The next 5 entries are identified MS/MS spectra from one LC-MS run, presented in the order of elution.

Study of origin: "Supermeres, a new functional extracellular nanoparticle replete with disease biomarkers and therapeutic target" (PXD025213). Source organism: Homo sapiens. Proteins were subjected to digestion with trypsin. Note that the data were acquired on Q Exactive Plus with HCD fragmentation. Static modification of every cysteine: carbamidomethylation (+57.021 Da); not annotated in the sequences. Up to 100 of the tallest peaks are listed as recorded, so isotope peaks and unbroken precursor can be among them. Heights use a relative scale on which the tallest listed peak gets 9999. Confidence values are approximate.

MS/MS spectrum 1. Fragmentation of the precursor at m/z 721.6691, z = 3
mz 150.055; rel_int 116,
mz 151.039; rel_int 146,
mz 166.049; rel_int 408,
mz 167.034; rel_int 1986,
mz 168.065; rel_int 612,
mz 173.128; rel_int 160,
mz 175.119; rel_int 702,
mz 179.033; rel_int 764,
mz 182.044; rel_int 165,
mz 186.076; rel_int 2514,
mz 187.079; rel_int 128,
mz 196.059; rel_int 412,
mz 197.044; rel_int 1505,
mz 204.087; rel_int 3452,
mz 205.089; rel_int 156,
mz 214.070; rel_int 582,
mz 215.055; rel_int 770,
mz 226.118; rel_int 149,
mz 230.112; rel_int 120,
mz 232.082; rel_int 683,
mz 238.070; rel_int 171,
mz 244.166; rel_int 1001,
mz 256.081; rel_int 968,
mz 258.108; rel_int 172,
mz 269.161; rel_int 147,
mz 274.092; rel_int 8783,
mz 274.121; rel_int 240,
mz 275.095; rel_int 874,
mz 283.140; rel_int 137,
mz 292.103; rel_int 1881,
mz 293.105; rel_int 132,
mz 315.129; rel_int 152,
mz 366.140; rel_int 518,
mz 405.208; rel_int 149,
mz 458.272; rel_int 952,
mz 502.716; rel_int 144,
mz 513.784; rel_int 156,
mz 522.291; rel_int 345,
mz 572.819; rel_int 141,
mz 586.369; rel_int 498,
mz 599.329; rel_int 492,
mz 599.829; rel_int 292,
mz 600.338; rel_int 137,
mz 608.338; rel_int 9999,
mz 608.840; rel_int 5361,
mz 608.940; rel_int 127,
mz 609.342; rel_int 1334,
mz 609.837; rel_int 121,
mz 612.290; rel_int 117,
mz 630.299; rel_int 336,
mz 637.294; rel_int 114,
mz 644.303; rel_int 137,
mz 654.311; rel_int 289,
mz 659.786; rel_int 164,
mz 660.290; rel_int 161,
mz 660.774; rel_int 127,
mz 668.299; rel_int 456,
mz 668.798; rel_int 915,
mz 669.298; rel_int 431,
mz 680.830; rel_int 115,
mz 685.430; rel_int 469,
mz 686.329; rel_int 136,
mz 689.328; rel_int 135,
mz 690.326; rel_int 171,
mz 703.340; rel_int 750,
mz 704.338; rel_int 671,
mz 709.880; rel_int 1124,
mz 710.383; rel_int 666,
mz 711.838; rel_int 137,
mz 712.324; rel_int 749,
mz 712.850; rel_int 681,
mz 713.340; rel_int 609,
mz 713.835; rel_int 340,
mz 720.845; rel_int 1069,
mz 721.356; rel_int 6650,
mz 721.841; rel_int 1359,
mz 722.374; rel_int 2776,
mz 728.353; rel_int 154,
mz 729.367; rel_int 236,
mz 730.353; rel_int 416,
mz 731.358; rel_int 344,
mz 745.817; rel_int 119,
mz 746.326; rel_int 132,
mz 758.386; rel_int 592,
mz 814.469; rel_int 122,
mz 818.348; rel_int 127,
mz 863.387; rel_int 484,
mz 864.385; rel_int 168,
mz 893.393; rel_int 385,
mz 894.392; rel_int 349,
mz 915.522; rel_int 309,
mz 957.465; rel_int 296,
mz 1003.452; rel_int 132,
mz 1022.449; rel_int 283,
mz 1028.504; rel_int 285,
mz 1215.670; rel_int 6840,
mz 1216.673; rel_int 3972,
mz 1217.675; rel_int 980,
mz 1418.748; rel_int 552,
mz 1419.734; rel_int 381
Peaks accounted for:
m/z 175.119: y1 +R
m/z 458.272: y4 +PSV
m/z 586.369: y5 +K
m/z 685.430: y6 +V
m/z 814.469: y7 +E
m/z 915.522: y8 +T
m/z 522.291: y9++ +Q
m/z 572.819: y10++ +T
m/z 630.299: b6
m/z 513.784: y9-NH3++
m/z 283.140: b3-H2O
m/z 612.290: b6-H2O
m/z 168.065: ox HexNAc-2H2O
m/z 186.076: ox HexNAc-H2O
m/z 204.087: ox HexNAc
m/z 274.092: ox NeuAc-H2O
m/z 292.103: ox NeuAc
m/z 366.140: ox HexHexNAc
m/z 608.338: Y0++
m/z 709.880: Y1++
m/z 1215.670: Y0
m/z 1418.748: Y1
m/z 230.112: internal TQ
m/z 187.079: ox HexNAc-H2O M+1
m/z 205.089: ox HexNAc M+1
m/z 275.095: ox NeuAc-H2O M+1
m/z 293.105: ox NeuAc M+1
m/z 608.840: Y0++ M+1
m/z 609.342: Y0++ M+2
m/z 710.383: Y1++ M+1
m/z 1216.673: Y0 M+1
m/z 1217.675: Y0 M+2
Assignment: ATQTEVKPSVR with O-linked sugar of composition HexNAc1Hex1NeuAc2 (+947.323 Da); the site is not settled (0.90)

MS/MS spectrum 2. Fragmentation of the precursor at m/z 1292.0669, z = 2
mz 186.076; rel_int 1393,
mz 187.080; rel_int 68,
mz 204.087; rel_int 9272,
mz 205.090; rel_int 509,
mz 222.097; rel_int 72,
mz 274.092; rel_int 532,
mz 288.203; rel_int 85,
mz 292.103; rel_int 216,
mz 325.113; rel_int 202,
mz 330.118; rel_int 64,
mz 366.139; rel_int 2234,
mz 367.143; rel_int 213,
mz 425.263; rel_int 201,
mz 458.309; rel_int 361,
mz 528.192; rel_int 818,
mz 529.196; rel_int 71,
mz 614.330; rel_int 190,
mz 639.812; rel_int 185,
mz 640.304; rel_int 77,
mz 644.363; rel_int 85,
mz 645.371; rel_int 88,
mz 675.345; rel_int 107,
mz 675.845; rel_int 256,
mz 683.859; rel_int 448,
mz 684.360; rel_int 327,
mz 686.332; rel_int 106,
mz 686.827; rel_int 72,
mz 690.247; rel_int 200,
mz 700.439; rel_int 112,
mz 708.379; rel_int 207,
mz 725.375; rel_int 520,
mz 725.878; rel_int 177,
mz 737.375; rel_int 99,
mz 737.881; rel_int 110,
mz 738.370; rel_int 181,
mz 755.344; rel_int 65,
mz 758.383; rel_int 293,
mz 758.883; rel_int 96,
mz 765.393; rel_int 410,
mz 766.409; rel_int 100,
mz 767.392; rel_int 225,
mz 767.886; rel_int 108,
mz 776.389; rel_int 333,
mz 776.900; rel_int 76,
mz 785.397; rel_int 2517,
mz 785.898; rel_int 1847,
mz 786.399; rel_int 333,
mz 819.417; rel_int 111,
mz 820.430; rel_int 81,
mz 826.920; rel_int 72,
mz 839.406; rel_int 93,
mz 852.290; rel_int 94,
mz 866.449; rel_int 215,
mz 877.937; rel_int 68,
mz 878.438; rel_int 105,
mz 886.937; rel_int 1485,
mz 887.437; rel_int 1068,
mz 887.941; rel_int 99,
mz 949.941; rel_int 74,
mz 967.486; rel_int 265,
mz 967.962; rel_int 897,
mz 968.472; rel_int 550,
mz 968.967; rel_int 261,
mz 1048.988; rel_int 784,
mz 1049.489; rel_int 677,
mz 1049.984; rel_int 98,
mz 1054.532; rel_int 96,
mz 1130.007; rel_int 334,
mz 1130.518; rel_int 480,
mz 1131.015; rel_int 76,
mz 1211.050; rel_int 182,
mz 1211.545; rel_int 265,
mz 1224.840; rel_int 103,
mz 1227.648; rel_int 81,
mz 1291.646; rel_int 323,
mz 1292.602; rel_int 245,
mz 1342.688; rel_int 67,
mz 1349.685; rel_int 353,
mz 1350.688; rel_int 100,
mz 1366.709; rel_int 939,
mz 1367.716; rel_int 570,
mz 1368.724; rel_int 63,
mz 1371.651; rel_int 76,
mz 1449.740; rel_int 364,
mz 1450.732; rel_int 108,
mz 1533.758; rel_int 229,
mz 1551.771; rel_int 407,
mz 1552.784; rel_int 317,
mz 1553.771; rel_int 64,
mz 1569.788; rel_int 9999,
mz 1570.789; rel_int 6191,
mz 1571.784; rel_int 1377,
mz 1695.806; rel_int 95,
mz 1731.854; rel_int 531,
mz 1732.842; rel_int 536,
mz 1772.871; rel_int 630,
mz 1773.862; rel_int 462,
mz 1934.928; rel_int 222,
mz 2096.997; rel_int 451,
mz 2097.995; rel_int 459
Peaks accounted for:
m/z 425.263: y3 +HLR
m/z 708.379: y6 +PGE
m/z 866.449: y8 +TG
m/z 186.076: ox HexNAc-H2O
m/z 204.087: ox HexNAc
m/z 366.139: ox HexHexNAc
m/z 528.192: ox Hex2HexNAc
m/z 683.859: Y0++
m/z 785.397: Y1++
m/z 886.937: Y2++
m/z 967.962: Y3++
m/z 1048.988: Y4++
m/z 1130.007: Y5++
m/z 1366.709: Y0
m/z 1569.788: Y1
m/z 1772.871: Y2
m/z 1934.928: Y3
m/z 187.080: ox HexNAc-H2O M+1
m/z 205.090: ox HexNAc M+1
m/z 367.143: ox HexHexNAc M+1
m/z 529.196: ox Hex2HexNAc M+1
m/z 684.360: Y0++ M+1
m/z 785.898: Y1++ M+1
m/z 786.399: Y1++ M+2
m/z 887.437: Y2++ M+1
m/z 887.941: Y2++ M+2
m/z 968.472: Y3++ M+1
m/z 968.967: Y3++ M+2
m/z 1049.489: Y4++ M+1
m/z 1049.984: Y4++ M+2
m/z 1130.518: Y5++ M+1
m/z 1131.015: Y5++ M+2
m/z 1367.716: Y0 M+1
m/z 1368.724: Y0 M+2
m/z 1570.789: Y1 M+1
m/z 1571.784: Y1 M+2
m/z 1773.862: Y2 M+1
Assignment: VVNSTTGPGEHLR carrying about 1216 Da of N-glycan of unsettled composition (0.90)

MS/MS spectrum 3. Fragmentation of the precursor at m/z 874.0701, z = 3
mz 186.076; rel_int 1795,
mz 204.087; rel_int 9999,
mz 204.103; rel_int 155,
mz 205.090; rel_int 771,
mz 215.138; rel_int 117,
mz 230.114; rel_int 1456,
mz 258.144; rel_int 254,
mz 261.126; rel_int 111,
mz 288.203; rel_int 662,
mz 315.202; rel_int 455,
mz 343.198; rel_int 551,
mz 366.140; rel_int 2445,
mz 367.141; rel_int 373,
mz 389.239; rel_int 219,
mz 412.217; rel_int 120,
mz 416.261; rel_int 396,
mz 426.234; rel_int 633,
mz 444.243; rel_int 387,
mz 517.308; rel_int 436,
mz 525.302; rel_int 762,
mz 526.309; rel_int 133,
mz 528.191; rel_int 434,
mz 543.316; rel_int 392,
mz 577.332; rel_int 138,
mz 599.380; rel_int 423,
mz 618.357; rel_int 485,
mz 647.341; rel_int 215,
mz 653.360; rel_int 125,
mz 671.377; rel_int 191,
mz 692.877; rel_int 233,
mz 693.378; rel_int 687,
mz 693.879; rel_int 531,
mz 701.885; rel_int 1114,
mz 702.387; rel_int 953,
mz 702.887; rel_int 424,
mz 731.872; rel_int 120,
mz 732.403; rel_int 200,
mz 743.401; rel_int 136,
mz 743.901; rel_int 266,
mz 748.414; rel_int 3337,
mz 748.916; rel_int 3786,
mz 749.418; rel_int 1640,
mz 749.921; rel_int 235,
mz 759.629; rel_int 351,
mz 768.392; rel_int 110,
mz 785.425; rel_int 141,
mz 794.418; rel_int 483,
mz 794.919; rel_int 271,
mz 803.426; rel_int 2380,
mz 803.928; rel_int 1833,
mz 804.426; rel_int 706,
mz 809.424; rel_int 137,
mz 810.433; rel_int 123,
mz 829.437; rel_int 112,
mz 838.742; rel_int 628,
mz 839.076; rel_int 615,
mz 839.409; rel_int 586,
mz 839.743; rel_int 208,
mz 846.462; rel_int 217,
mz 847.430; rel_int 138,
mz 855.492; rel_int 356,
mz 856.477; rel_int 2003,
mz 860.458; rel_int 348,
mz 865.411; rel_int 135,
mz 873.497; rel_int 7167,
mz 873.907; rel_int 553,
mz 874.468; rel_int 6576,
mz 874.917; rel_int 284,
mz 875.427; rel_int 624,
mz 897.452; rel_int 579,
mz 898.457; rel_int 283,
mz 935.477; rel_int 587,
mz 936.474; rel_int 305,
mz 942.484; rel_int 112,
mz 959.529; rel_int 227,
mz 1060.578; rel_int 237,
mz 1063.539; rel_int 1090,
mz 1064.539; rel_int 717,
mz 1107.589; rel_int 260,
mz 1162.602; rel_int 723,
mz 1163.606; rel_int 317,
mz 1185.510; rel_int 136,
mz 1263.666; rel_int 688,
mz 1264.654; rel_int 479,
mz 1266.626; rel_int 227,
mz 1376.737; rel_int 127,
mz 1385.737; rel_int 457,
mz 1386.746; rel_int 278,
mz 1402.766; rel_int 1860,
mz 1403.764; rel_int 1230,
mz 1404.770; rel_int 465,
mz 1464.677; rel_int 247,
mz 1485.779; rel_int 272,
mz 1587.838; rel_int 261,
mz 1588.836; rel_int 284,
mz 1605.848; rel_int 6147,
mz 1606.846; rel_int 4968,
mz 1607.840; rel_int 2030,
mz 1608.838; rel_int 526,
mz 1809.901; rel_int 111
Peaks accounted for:
m/z 288.203: y2 +LR
m/z 416.261: y3 +Q
m/z 517.308: y4 +T
m/z 618.357: y5 +T
m/z 732.403: y6 +N
m/z 860.458: y7 +Q
m/z 959.529: y8 +V
m/z 1060.578: y9 +T
m/z 230.114: b3 +TGA
m/z 343.198: b4 +L
m/z 444.243: b5 +T
m/z 543.316: b6 +V
m/z 671.377: b7 +Q
m/z 785.425: b8 +N
m/z 942.484: y8-NH3
m/z 426.234: b5-H2O
m/z 525.302: b6-H2O
m/z 653.360: b7-H2O
m/z 768.392: b8-NH3
m/z 315.202: a4
m/z 186.076: ox HexNAc-H2O
m/z 204.087: ox HexNAc
m/z 366.140: ox HexHexNAc
m/z 528.191: ox Hex2HexNAc
m/z 701.885: Y0++
m/z 803.426: Y1++
m/z 1402.766: Y0
m/z 1605.848: Y1
m/z 215.138: internal LT
m/z 205.090: ox HexNAc M+1
m/z 367.141: ox HexHexNAc M+1
m/z 526.309: b6-H2O M+1
m/z 702.387: Y0++ M+1
m/z 702.887: Y0++ M+2
m/z 803.928: Y1++ M+1
m/z 804.426: Y1++ M+2
m/z 1403.764: Y0 M+1
m/z 1404.770: Y0 M+2
m/z 1606.846: Y1 M+1
m/z 1607.840: Y1 M+2
m/z 1608.838: Y1 M+3
Assignment: TGALTVQN[Glycan:HexNAc2Hex5]TTQLR as its M+1 isotope (0.90)
Molecular formula: C104H179N21O56
Order not fixed by the main ion series: T1-A3, L12-R13

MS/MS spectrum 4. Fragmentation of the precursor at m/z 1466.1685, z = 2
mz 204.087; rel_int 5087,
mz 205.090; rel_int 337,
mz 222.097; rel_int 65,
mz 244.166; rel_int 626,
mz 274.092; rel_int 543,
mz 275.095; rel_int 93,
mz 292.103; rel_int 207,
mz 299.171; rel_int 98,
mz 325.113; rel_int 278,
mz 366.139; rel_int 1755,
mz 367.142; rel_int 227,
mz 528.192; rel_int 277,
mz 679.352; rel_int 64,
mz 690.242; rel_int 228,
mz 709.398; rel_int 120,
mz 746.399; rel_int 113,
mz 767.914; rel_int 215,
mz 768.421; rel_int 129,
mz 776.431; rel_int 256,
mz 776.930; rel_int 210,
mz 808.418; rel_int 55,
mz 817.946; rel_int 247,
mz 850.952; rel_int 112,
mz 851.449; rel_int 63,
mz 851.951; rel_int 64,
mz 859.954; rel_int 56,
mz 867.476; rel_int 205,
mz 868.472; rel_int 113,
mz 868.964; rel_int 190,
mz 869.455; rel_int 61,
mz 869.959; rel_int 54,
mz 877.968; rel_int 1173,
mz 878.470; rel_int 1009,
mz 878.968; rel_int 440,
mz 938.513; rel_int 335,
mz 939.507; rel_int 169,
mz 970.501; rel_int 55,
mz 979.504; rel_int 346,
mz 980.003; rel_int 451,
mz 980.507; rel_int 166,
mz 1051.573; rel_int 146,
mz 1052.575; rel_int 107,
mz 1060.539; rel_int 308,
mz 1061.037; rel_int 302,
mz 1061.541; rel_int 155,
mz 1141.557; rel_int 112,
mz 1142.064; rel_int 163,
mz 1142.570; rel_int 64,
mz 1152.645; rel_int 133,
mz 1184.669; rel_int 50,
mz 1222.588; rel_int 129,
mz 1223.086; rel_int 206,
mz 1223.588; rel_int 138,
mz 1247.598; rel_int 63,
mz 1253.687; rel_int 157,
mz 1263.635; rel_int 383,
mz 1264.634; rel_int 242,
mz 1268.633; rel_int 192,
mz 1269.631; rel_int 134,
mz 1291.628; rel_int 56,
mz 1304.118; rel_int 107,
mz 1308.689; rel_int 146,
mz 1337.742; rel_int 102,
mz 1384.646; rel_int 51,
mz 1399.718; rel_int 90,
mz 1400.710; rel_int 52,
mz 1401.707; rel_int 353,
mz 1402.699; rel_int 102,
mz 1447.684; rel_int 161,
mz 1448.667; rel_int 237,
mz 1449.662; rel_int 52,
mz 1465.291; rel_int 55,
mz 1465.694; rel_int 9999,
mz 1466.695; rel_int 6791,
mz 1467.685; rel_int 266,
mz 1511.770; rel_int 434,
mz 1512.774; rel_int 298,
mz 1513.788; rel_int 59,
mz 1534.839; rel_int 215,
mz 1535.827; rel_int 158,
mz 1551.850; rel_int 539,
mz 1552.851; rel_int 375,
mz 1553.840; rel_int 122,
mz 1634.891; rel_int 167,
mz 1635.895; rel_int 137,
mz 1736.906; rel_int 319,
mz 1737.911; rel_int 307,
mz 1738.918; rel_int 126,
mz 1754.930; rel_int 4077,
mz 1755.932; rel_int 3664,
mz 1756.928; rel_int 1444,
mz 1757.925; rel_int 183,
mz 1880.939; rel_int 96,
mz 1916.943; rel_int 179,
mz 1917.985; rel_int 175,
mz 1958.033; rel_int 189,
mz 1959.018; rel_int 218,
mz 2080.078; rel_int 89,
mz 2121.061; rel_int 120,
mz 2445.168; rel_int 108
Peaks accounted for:
m/z 244.166: y2 +PK
m/z 709.398: y6
m/z 867.476: y8 +GT
m/z 938.513: y9 +A
m/z 1152.645: y11 +TL
m/z 1253.687: y12 +T
m/z 299.171: b3 +ANL
m/z 1308.689: b13
m/z 204.087: ox HexNAc
m/z 366.139: ox HexHexNAc
m/z 528.192: ox Hex2HexNAc
m/z 776.431: Y0++
m/z 877.968: Y1++
m/z 979.504: Y2++
m/z 1060.539: Y3++
m/z 1141.557: Y4++
m/z 1222.588: Y5++
m/z 1551.850: Y0
m/z 1754.930: Y1
m/z 205.090: ox HexNAc M+1
m/z 367.142: ox HexHexNAc M+1
m/z 776.930: Y0++ M+1
m/z 868.472: y8 M+1
m/z 878.470: Y1++ M+1
m/z 878.968: Y1++ M+2
m/z 980.003: Y2++ M+1
m/z 980.507: Y2++ M+2
m/z 1061.037: Y3++ M+1
m/z 1061.541: Y3++ M+2
m/z 1142.064: Y4++ M+1
m/z 1142.570: Y4++ M+2
m/z 1223.086: Y5++ M+1
m/z 1223.588: Y5++ M+2
m/z 1552.851: Y0 M+1
m/z 1755.932: Y1 M+1
m/z 1756.928: Y1 M+2
m/z 1757.925: Y1 M+3
Assignment: ANLTTLAGTHTNIPK, glycosylated (about 1378 Da of glycan, composition uncertain), taking the precursor as the M+1 isotope peak (0.90)

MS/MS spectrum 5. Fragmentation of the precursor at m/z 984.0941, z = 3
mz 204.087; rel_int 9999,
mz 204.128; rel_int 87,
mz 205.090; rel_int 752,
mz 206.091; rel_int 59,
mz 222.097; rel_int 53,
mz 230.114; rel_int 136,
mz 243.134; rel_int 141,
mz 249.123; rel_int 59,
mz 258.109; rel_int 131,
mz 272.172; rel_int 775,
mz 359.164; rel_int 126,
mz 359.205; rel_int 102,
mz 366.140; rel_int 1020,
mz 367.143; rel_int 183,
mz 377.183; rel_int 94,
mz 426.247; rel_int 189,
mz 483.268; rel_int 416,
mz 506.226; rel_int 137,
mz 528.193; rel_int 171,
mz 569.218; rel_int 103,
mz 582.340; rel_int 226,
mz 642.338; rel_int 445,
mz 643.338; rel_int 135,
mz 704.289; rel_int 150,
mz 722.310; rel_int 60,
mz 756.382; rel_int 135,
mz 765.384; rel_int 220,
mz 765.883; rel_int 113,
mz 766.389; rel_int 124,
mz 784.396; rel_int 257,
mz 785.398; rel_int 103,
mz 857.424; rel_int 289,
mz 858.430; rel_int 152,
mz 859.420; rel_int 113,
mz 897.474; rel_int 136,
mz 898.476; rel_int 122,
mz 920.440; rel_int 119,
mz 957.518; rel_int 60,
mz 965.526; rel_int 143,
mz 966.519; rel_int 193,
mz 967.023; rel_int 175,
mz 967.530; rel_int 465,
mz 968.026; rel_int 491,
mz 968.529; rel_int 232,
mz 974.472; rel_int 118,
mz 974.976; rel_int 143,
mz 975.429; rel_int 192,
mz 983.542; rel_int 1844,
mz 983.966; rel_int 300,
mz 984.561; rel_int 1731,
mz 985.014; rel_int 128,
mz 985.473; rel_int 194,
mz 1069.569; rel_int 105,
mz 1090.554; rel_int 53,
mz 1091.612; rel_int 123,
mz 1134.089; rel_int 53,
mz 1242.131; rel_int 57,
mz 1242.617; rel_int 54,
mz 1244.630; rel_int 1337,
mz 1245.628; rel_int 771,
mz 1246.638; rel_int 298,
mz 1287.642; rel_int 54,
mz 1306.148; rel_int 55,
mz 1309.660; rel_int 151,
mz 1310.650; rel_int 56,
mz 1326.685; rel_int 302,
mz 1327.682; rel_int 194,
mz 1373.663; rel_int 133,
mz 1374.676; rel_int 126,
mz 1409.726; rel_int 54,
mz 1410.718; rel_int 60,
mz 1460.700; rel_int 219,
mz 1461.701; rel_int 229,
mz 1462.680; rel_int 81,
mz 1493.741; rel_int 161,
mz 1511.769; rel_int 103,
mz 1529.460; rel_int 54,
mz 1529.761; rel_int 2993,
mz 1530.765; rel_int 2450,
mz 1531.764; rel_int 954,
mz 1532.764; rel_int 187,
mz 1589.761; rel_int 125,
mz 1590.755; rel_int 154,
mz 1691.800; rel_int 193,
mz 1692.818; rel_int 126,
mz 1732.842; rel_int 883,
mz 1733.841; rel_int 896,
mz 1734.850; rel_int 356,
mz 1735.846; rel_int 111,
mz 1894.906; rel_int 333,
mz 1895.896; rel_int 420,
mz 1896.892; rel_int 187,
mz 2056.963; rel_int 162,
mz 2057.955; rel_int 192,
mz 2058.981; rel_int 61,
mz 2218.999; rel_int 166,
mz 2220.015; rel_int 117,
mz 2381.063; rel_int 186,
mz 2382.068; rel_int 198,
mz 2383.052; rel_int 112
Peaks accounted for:
m/z 272.172: y2 +PR
m/z 359.205: y3 +S
m/z 642.338: y5 +PW
m/z 756.382: y6 +N
m/z 857.424: y7 +T
m/z 243.134: b2 +LE
m/z 765.384: b7-NH3
m/z 204.087: ox HexNAc
m/z 366.140: ox HexHexNAc
m/z 528.193: ox Hex2HexNAc
m/z 1326.685: Y0
m/z 1529.761: Y1
m/z 1732.842: Y2
m/z 1894.906: Y3
m/z 2056.963: Y4
m/z 2218.999: Y5
m/z 205.090: ox HexNAc M+1
m/z 367.143: ox HexHexNAc M+1
m/z 643.338: y5 M+1
m/z 766.389: b7-NH3 M+1
m/z 858.430: y7 M+1
m/z 1327.682: Y0 M+1
m/z 1530.765: Y1 M+1
m/z 1531.764: Y1 M+2
m/z 1532.764: Y1 M+3
m/z 1733.841: Y2 M+1
m/z 1734.850: Y2 M+2
m/z 1735.846: Y2 M+3
m/z 1895.896: Y3 M+1
m/z 1896.892: Y3 M+2
m/z 2057.955: Y4 M+1
m/z 2220.015: Y5 M+1
Assignment: LEN[Glycan:HexNAc4Hex5]ITNPWSPR as its M+1 isotope (0.90)
Molecular formula: C121H193N21O63
Order not fixed by the main ion series: L1-E2, N3-I4, P7-W8, P10-R11